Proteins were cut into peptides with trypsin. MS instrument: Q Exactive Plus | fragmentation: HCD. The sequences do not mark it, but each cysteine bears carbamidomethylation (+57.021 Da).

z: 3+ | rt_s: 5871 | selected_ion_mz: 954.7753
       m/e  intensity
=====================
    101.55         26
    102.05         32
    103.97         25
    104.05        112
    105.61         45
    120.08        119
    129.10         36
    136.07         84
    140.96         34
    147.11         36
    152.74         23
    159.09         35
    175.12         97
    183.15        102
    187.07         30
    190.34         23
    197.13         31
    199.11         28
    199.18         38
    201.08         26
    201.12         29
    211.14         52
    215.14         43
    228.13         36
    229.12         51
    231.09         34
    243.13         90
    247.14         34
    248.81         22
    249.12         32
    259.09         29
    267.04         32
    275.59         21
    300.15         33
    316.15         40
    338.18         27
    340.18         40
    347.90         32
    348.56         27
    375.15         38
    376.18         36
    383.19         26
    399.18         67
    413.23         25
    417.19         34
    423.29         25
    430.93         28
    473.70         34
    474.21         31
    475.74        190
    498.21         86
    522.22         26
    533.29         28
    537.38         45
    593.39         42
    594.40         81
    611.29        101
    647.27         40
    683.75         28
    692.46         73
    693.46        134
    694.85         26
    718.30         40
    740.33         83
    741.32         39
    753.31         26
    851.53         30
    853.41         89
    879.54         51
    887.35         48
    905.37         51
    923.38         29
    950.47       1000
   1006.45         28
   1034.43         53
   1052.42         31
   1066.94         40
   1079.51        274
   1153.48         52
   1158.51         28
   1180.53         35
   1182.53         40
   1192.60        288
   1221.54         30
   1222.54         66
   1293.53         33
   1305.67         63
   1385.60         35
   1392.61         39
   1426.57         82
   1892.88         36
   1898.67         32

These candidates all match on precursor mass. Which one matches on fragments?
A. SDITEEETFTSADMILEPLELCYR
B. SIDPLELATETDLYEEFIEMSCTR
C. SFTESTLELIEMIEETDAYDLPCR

Which one? A, SDITEEETFTSADMILEPLELCYR. Compare the matched b and y ions: 16 for A, 3 for B and 2 for C.

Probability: 0.99
Fragment matches:
  950.47 y7
  1192.60 y9
  1079.51 y8
  475.74 y7++
  120.08 imm. F
  104.05 imm. M
  183.15 int PL-CO
  611.29 y4
  175.12 y1
  243.13 int LE
  853.41 y6
  498.21 y3
  136.07 imm. Y
  740.33 y5
  1426.57 b13
  399.18 b4-H2O
  1305.67 y10
  1034.43 b9-H2O
  211.14 int PL
  1153.48 b10
  905.37 b8
  229.12 int DI
  887.35 b8-H2O
  215.14 int IT
  340.18 int LEP
  316.15 b3
  375.15 int TSAD
  417.19 b4
  231.09 int TE
  1293.53 b12-H2O
  102.05 imm. E
  249.12 int TF
  1052.42 b9
  197.13 int IT-H2O
  187.07 int AD
  201.12 int DI-CO
  259.09 int EE
  338.18 y2